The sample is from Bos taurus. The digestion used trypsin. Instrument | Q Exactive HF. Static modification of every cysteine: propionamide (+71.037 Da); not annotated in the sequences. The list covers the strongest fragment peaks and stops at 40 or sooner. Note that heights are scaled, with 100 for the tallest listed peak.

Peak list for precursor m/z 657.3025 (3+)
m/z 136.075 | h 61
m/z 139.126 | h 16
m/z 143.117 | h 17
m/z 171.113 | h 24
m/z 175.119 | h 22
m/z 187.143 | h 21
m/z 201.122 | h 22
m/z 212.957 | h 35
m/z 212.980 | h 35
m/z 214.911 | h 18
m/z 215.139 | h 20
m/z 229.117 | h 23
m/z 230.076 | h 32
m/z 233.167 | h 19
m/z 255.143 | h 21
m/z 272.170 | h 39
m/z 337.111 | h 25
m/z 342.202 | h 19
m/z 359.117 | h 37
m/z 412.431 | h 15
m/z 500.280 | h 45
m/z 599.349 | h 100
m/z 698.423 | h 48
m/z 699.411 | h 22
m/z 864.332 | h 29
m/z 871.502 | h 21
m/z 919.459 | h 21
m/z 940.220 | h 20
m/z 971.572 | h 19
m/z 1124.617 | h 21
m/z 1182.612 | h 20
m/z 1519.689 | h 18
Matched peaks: y1 +R = 175.119, y2 +P = 272.170, y4 +EV = 500.280, y5 +V = 599.349, y6 +V = 698.423, b2 +ND = 230.076, b3 +E = 359.117, b7 = 864.332, y2-NH3 = 255.143, int(VE-CO) = 201.122, int(VE) = 229.117, immonium Y = 136.075
Putative peptide: NDEYENVFNM[+15.9949]VVEVPR
Conf.: very high
Alternative assignments: none
Modifications: oxidation on M10
Precursor error: -1.6 ppm
Explained intensity: 53%
Bond coverage: 8 of 15
Species: Bos taurus
Order not shown by the fragments: N1-D2, Y4-V7, F8-M10, E13-V14